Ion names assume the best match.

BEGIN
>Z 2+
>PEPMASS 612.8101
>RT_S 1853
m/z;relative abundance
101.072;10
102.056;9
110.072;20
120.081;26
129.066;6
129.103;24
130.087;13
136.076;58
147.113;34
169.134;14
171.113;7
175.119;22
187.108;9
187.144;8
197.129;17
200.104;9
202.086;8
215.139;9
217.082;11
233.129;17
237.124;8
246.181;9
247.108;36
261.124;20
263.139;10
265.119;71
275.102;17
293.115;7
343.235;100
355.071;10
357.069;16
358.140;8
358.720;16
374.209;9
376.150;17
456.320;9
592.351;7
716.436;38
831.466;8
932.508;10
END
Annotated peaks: 102.056 a1, 129.103 y1-H2O, 130.087 y1-NH3, 136.076 immonium Y, 147.113 y1, 169.134 int. PV-CO, 197.129 int. PV, 217.082 int. TD, 233.129 int. PY-CO, 246.181 y2, 261.124 int. PY, 265.119 a2, 275.102 b2-H2O, 293.115 b2, 343.235 y3, 358.720 y6^2, 374.209 int. PYI, 376.150 b3-H2O, 456.320 y4, 716.436 y6, 831.466 y7, 932.508 y8
Proposed sequence: EYTDPYIPVK (confidence 0.99)
PTMs: none; Elemental formula: C58H85N11O18; Precursor error: -1.4 ppm; Explained intensity: 70%; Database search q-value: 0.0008

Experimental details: Digestion enzyme: trypsin. MS used: Q Exactive.